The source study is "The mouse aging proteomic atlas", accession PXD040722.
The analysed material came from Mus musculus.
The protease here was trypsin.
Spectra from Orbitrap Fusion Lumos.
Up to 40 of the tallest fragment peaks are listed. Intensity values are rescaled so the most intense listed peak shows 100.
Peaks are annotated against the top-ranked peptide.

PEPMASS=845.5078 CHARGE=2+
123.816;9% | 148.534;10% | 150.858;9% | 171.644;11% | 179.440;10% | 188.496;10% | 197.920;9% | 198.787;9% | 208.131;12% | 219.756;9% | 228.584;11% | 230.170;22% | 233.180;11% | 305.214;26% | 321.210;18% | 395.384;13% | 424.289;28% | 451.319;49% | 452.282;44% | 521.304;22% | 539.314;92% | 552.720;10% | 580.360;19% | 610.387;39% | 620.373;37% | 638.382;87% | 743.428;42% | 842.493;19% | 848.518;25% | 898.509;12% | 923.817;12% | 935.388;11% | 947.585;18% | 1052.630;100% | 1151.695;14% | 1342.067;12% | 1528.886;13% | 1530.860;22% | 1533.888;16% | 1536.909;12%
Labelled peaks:
451.319	y1
580.360	y2
743.428	y3
842.493	y4
1052.630	y6
1151.695	y7
452.282	b1
539.314	b2
638.382	b3
848.518	b5
947.585	b6
521.304	b2-H2O
620.373	b3-H2O
424.289	a1
610.387	a3
305.214	intact tag
Suggested sequence: [TMTpro]-FSVPIVYEK[TMTpro] (confidence 0.99)
Mods: a TMTpro tag on the N-terminus and a TMTpro tag on K9
Chemical formula: C69[13C]14H130N12[15N]4O20
Calculated mass: 1688.9998 Da
Share of listed intensity explained: 69%
Bonds covered: 7 of 8
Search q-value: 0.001
Precursor neutral mass: 1689.001 Da
Specificity: one end was not made by the enzyme
Order taken from the database: P4-I5